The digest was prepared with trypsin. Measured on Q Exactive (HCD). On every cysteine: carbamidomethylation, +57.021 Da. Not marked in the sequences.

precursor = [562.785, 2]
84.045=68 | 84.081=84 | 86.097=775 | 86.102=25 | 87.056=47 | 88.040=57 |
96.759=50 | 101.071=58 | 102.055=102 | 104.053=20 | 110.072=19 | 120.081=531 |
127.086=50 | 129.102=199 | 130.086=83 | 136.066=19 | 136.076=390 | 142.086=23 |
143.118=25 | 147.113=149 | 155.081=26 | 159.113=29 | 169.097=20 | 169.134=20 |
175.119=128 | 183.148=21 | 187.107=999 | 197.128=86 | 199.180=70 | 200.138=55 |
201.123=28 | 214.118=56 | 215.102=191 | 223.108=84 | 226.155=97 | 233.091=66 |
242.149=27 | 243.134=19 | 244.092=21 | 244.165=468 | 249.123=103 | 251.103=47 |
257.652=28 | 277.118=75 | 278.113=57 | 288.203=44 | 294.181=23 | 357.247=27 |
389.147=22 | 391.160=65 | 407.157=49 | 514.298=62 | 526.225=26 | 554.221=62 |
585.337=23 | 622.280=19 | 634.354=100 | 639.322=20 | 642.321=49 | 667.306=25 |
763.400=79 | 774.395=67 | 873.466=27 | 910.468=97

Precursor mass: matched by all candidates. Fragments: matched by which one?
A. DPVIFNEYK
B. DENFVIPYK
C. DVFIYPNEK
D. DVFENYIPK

DVFENYIPK, listed as D.

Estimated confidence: secure
Marked peaks: 84.045 is immonium E-H2O | 84.081 is immonium K-NH3 | 86.097 is immonium L/I | 87.056 is immonium N | 88.040 is a1 | 102.055 is immonium E | 120.081 is immonium F | 129.102 is y1-H2O | 130.086 is y1-NH3 | 136.076 is immonium Y | 147.113 is y1 | 187.107 is a2 | 215.102 is b2 | 226.155 is y2-H2O | 244.092 is int EN | 244.165 is y2 | 249.123 is int FE-CO | 277.118 is int FE | 278.113 is int NY | 357.247 is y3 | 389.147 is int ENY-H2O | 391.160 is int FEN | 407.157 is int ENY | 554.221 is int FENY | 634.354 is y5 | 763.400 is y6 | 910.468 is y7